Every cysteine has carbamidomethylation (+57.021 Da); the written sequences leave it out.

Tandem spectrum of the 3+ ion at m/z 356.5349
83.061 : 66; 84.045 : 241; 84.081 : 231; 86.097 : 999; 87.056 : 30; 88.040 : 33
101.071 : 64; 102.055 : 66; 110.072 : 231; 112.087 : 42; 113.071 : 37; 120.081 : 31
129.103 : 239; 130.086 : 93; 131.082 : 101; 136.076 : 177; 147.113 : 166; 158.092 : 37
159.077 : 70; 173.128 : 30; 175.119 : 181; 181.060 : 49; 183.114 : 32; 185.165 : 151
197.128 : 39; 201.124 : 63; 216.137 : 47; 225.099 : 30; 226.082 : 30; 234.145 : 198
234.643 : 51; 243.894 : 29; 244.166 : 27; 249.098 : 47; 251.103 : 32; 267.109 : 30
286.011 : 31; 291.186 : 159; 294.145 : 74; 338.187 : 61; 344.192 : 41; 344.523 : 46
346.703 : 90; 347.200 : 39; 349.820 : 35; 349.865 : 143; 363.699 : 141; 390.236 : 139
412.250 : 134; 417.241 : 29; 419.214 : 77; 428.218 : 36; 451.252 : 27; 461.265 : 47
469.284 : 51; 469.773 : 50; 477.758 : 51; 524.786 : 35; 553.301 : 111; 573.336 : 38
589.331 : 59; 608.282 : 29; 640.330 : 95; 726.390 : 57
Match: IVEHQNLSK (prob. 99%)
Chemical formula: C46H78N14O15
Calculated monoisotopic mass: 1066.5771 Da
Precursor mass error: +5.4 ppm
Explained intensity: 53%
Bonds covered: 6 of 8
Source protein: ESF1 homolog (ESF1, Q9H501)
Taxon: Homo sapiens
Ion assignments:
Imm-E-H2O	84.045
Imm-K-NH3	84.081
Imm-L/I	86.097
Imm-N	87.056
Imm-Q	101.071
Imm-E	102.055
Imm-H	110.072
y1-H2O	129.103
y1-NH3	130.086
y1	147.113
a2	185.165
y2-H2O	216.137
y2	234.145
y6^2	363.699
y7-H2O^2	419.214
y7^2	428.218
y8^2	477.758
y5	589.331
y6	726.390

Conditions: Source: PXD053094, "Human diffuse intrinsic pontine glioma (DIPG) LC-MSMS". The sample was prepared from Homo sapiens. Experimental condition: material: anti-Flag immunoprecipitate from whole-cell lysate; extract: Flag affinity pull-down, SDS-PAGE gel bands. The proteins were cleaved with trypsin. The mass spectrometer used was Q Exactive HF, with HCD as the fragmentation method.